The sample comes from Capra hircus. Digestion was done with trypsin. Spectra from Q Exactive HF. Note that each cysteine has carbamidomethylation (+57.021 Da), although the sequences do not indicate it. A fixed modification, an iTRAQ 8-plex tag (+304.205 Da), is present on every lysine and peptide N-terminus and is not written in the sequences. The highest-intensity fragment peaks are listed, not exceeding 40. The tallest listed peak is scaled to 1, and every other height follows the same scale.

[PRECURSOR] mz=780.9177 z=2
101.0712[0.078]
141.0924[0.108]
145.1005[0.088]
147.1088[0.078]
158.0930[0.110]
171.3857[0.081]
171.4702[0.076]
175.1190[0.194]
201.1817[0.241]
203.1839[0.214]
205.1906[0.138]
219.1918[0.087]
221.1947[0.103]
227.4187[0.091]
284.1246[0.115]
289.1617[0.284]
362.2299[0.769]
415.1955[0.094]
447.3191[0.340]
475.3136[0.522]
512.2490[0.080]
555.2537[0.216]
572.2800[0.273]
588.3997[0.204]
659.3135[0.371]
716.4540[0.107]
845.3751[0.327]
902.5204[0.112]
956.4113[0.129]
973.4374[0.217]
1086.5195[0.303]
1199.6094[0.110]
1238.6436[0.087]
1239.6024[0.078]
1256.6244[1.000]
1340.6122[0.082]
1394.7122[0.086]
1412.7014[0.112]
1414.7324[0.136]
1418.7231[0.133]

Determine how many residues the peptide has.
It has 13 residues.

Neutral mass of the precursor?
Neutral mass = 2 × (m/z − 1.00728) = 1559.821 Da.

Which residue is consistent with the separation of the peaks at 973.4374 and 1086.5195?
Observed difference: 113.0821. Matching residue: leucine or isoleucine (L/I). Residue mass: 113.0841.

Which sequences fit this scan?
GLLQGESPGEGGR, 0.99

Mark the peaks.
101.0712,imm. Q
158.0930,y1-NH3
175.1190,y1
284.1246,int. PGE
289.1617,y3
362.2299,b1
447.3191,a2
475.3136,b2
555.2537,y6-NH3
572.2800,y6
588.3997,b3
659.3135,y7
716.4540,b4
845.3751,y9
902.5204,b6
956.4113,y10-NH3
973.4374,y10
1086.5195,y11
1199.6094,y12

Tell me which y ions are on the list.
y1, y3, y6, y7, y9, y10, y11 and y12.